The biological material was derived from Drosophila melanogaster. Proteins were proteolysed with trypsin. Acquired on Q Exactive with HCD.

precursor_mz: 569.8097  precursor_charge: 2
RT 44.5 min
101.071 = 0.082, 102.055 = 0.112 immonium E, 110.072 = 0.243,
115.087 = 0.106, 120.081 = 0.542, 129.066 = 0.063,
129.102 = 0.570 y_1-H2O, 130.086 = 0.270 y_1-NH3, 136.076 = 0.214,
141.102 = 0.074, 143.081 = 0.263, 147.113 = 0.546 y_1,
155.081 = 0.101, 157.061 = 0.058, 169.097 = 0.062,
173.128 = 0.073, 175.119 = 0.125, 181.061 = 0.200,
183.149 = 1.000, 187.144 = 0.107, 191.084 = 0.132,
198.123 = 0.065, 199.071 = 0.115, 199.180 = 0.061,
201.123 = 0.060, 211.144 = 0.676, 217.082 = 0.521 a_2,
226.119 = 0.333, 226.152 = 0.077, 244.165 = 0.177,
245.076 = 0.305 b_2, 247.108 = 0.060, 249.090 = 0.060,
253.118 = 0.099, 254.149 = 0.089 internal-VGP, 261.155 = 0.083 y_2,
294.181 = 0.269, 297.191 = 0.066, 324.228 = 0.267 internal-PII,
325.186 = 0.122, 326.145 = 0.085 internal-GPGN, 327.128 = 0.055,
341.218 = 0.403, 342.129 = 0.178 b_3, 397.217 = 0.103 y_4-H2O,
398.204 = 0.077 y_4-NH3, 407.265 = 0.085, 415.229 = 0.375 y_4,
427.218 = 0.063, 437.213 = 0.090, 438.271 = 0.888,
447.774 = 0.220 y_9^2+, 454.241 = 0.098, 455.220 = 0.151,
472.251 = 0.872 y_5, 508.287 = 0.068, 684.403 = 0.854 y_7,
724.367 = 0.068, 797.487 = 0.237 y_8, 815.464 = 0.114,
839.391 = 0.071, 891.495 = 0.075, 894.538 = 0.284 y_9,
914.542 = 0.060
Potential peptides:
- DEPIIVGPGNK, confident
Calculated mass: 1137.6030 Da
Precursor error: +1.6 ppm
Share of listed intensity explained: 43%
Protein match: Serine/threonine-protein kinase PITSLRE (Pitslre, Q9VPC0)
Measured neutral mass: 1137.605 Da
Order not shown by the fragments: D1-E2, I5-V6, P8-G9